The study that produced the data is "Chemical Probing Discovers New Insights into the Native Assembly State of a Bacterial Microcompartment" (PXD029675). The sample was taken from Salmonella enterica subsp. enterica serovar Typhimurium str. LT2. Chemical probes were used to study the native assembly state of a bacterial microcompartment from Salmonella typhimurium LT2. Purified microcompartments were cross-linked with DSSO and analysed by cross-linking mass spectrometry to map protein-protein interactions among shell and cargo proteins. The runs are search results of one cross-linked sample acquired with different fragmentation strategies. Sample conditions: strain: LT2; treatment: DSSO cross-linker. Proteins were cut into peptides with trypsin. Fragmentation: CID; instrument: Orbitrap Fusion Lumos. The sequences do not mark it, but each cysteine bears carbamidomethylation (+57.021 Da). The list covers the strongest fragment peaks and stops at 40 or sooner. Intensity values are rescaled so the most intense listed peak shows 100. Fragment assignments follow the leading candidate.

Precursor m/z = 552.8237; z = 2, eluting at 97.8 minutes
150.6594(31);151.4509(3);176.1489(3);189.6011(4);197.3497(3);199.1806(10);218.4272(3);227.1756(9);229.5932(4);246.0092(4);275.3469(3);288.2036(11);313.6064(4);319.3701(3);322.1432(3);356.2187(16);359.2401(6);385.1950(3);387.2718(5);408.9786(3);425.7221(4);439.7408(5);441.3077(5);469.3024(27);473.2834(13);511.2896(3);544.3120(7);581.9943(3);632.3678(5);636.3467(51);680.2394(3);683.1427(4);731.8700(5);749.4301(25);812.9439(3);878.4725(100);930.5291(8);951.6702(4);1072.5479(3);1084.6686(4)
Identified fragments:
| m/z | ion |
|---|---|
| 288.2036 | y2 |
| 359.2401 | y3 |
| 473.2834 | y4 |
| 636.3467 | y5 |
| 749.4301 | y6 |
| 878.4725 | y7 |
| 439.7408 | y7^2 |
| 227.1756 | b2 |
| 356.2187 | b3 |
| 469.3024 | b4 |
| 632.3678 | b5 |
| 930.5291 | b8 |
| 199.1806 | a2 |
| 441.3077 | a4 |
| 544.3120 | prec-NH3^2 |
Ranking:
- ILEIYNALR	99%
Monoisotopic mass: 1103.6339 Da | Explained intensity: 72% | Bond coverage: 7 of 8 | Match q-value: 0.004 | Observed mass: 1103.633 Da